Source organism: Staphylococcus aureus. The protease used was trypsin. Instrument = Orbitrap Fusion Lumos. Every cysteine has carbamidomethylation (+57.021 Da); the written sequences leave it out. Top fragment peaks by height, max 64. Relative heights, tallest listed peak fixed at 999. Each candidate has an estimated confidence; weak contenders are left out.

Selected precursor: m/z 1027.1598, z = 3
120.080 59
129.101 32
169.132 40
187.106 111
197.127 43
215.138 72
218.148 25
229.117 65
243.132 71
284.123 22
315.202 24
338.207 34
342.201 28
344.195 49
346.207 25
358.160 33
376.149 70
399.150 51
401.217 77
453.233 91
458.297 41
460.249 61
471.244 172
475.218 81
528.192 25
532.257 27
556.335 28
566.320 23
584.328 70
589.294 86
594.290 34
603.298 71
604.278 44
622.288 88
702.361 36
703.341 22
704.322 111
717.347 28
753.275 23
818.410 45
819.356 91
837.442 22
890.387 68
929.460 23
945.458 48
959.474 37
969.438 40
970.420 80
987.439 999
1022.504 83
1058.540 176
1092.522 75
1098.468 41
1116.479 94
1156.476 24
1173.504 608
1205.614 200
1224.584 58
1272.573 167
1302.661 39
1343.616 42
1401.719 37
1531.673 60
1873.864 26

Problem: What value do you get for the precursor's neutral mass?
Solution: First m/z − 1.00728, then × 3: 3078.458 Da.

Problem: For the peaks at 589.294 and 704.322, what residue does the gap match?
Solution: gap=115.028; residue=aspartate (D); residue mass=115.027

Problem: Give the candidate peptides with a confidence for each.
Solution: EILDLPDYVFPVFGMAVGEPADDENGAAK
Certainty: almost certain, 99%

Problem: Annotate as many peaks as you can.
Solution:
- Imm-F, 120.080
- y1-H2O, 129.101
- internal PV-CO, 169.132
- internal PV, 197.127
- a2, 215.138
- y2, 218.148
- internal LD, 229.117
- b2, 243.132
- internal GEP, 284.123
- b3-H2O, 338.207
- internal ILD, 342.201
- internal VFP, 344.195
- y4, 346.207
- internal PDY, 376.149
- internal PADD, 399.150
- internal PVFG, 401.217
- b4-H2O, 453.233
- y5, 460.249
- b4, 471.244
- internal PDYV, 475.218
- internal PADDE, 528.192
- internal PVFGM, 532.257
- a5, 556.335
- b5-H2O, 566.320
- b5, 584.328
- y6, 589.294
- internal PVFGMA, 603.298
- internal PDYVF, 622.288
- y7, 704.322
- y8, 819.356
- y9, 890.387
- b8, 959.474
- y10-H2O, 969.438
- y10-NH3, 970.420
- y10, 987.439
- b9, 1058.540
- y11-H2O, 1098.468
- y11, 1116.479
- y12-NH3, 1156.476
- y12, 1173.504
- b10, 1205.614
- y13, 1272.573
- b11, 1302.661
- y14, 1343.616
- b12, 1401.719
- y16, 1531.673

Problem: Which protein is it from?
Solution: NADPH-dependent oxidoreductase (nfrA, Q99WJ6), residues 147 to 175.

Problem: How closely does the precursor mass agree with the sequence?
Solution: Taking 1027.1583 as the calculated m/z, the error equals +1.4 ppm.